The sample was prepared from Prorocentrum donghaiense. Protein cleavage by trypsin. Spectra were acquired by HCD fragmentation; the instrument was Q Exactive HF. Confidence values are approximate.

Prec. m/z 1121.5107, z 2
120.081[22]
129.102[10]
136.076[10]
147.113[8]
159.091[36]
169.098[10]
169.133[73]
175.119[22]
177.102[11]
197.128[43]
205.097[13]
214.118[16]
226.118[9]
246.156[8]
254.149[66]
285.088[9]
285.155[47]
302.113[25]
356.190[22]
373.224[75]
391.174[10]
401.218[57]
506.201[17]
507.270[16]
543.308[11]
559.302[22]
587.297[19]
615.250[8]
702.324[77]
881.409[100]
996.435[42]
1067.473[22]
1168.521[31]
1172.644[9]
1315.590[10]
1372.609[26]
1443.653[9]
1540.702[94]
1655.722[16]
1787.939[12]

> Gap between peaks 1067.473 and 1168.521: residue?
With a residue mass of 101.048, threonine (T) matches the gap of 101.048.

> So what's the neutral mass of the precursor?
In daltons, 2241.007, from (m/z − 1.00728) × 2.

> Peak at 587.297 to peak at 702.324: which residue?
Between the peaks lies a gap of 115.027, matching aspartate (D), for which the residue mass is 115.027.

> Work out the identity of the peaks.
y8 = 881.41 | y15 = 1540.70 | b6 = 702.32 | a4 = 373.22 | a2 = 169.13 | b3 = 254.15 | b4 = 401.22 | b2 = 197.13 | y9 = 996.44 | immonium W = 159.09 | y11 = 1168.52 | y13 = 1372.61 | int WD = 302.11 | a5 = 559.30 | y10 = 1067.47 | y1 = 175.12 | immonium F = 120.08 | b5 = 587.30 | int GFWD = 506.20 | y16 = 1655.72 | y4 = 507.27 | int GF = 205.10 | int GF-CO = 177.10 | int GFW = 391.17 | y12 = 1315.59 | int PA = 169.10 | int PAG = 226.12 | y14 = 1443.65 | y2 = 246.16

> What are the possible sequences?
PVGFWDPAGFTADGSTENFAR
Match confidence: 0.99
Alternatives: none

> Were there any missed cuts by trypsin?
Zero missed sites.

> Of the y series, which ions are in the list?
y1, y2, y4, y8, y9, y10, y11, y12, y13, y14, y15 and y16.

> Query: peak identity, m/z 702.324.
The identity of the m/z 702.324 peak is b6: the first 6 residues (PVGFWD), charge 1+.